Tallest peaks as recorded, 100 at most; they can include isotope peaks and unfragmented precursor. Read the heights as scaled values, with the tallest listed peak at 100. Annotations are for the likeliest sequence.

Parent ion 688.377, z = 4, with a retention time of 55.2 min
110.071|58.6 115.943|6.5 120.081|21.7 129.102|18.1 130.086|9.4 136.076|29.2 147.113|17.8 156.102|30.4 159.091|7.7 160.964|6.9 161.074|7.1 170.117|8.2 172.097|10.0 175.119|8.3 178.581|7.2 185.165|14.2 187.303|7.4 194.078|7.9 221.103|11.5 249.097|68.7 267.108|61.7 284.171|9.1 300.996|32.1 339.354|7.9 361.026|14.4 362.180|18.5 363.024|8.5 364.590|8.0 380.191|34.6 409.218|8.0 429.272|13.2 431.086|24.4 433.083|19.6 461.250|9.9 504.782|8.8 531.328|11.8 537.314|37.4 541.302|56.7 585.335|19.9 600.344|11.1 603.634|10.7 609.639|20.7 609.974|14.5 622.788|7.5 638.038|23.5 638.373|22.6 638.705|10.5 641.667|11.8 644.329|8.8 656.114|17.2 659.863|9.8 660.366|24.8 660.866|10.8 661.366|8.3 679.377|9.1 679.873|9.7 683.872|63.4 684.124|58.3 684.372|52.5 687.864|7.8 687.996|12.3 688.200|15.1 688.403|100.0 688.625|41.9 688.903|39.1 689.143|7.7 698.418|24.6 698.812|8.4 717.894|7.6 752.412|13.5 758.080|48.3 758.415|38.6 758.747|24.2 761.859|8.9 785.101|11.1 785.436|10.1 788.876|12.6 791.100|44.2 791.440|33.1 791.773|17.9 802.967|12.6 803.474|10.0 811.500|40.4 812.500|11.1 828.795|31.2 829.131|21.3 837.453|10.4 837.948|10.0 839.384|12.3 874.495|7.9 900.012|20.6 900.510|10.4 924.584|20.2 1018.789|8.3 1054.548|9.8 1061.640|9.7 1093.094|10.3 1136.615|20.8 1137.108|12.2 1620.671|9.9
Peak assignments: 147.11: y1 +K | 284.17: y2 +H | 585.34: y4 +TK(lac) | 698.42: y5 +L | 811.50: y6 +L | 924.58: y7 +L | 1061.64: y8 +H | 531.33: y8++ | 802.97: y13++ | 900.01: y15++ +GH | 600.34: y15+++ | 638.04: y16+++ +I | 1093.09: y19++ +TGD | 1136.62: y20++ +S | 758.08: y20+++ | 791.10: y21+++ +V | 828.80: y22+++ +I | 656.11: y23++++ +H | 267.11: b2 +EH | 380.19: b3 +I | 839.38: b8 | 788.88: b15++ | 609.64: b17+++ +IH | 129.10: y1-H2O | 130.09: y1-NH3 | 249.10: b2-H2O | 362.18: b3-H2O | 461.25: b4-H2O | 683.87: precursor-H2O++++ | 684.12: precursor-NH3++++ | 429.27: LTTI internal | 110.07: immonium H | 609.97: b17+++ isotope | 638.37: y16+++ isotope | 638.71: y16+++ 2nd isotope | 684.37: precursor-NH3++++ isotope | 758.42: y20+++ isotope | 758.75: y20+++ 2nd isotope | 791.44: y21+++ isotope | 791.77: y21+++ 2nd isotope | 803.47: y13++ isotope | 812.50: y6 isotope | 829.13: y22+++ isotope | 900.51: y15++ isotope | 1137.11: y20++ isotope
Proposed peptide: EHIVSTGDIGHDLTTIHLLLTK(lac)HK
Match confidence: fairly high, 85%
Not ruled out: n/a
Formula: C122H200N34O38 | Calculated mass: 2749.4763 Da | Explained intensity: 57% | Cleavages seen: 16 of 23 | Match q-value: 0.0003 | Protein: Spectrin beta chain (LOC113203990, A0A9C6XBU1) | Residues: 656-679 | Neutral mass: 2749.479 Da | Order not fixed by the main ion series: T6-D8, G10-H11, D12-T15, T21-K22

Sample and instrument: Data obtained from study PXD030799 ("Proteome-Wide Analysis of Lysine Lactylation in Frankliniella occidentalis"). The sample was taken from Frankliniella sp. BIOUG14947-G11. Whole thrips ground in liquid nitrogen, urea lysis, TCA precipitation, trypsin digestion, anti-L-lactyllysine antibody immunoaffinity enrichment; nanoLC reversed-phase C18, 60 min gradient, Orbitrap data-dependent MS/MS (HCD). Recorded for this sample: material: whole insect; extract: anti-lactyllysine immunoaffinity enrichment. Protein cleavage by trypsin. Spectra from Q Exactive HF, fragmentation method HCD.